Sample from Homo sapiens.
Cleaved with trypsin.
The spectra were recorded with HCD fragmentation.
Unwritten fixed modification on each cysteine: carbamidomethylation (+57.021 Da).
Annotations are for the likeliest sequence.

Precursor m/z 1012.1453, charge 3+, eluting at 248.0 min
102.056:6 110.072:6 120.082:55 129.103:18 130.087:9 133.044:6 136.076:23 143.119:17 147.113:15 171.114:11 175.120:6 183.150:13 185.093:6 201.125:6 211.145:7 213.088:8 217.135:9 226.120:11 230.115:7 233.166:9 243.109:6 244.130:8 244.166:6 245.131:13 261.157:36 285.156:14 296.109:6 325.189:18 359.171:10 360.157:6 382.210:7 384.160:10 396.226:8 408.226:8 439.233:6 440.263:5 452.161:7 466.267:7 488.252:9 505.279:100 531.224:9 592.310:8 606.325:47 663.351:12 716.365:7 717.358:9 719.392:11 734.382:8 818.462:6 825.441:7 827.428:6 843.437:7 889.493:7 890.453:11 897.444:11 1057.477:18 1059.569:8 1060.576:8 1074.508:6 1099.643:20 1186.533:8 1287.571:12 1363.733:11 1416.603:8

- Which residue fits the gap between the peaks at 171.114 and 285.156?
  Measured gap 114.042 versus residue mass 114.043: a match to asparagine (N).

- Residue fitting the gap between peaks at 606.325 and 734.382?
  The residue matching the gap of 128.057 is glutamine (Q), residue mass 128.059.

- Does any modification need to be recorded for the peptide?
  The answer is no.

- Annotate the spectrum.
  147.113 (y1 +K) | 261.157 (y2 +N) | 408.226 (y3 +F) | 505.279 (y4 +P) | 606.325 (y5 +T) | 734.382 (y6 +Q) | 897.444 (y7 +Y) | 1057.477 (y8 +C) | 1186.533 (y9 +E) | 1287.571 (y10 +T) | 1416.603 (y11 +E) | 171.114 (b2 +GL) | 285.156 (b3 +N) | 382.210 (b4 +P) | 843.437 (b8) | 129.103 (y1-H2O) | 130.087 (y1-NH3) | 244.130 (y2-NH3) | 488.252 (y4-NH3) | 716.365 (y6-H2O) | 717.358 (y6-NH3) | 592.310 (b6-NH3) | 663.351 (b7-NH3) | 143.119 (a2) | 183.150 (internal-PL-CO) | 211.145 (internal-PL) | 217.135 (internal-PF-CO) | 230.115 (internal-QT) | 245.131 (internal-PF) | 325.189 (internal-LNP) | 359.171 (internal-PFN) | 396.226 (internal-PLNA) | 439.233 (internal-NPLN) | 452.161 (internal-CYQ) | 102.056 (imm E) | 120.082 (imm F) | 133.044 (imm C(cam)) | 136.076 (imm Y)

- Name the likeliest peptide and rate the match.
  GLNPLNAYSDLAEFLETECYQTPFNK
Confidence: high
Alternatives: none close

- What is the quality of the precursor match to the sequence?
  The theoretical m/z is 1012.1428, which gives an error of +2.5 ppm.

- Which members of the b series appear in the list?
  b2, b3, b4 and b8.

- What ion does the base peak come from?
  The peak at m/z 505.279 belongs to y4, i.e. the last 4 residues (PFNK), charge 1+.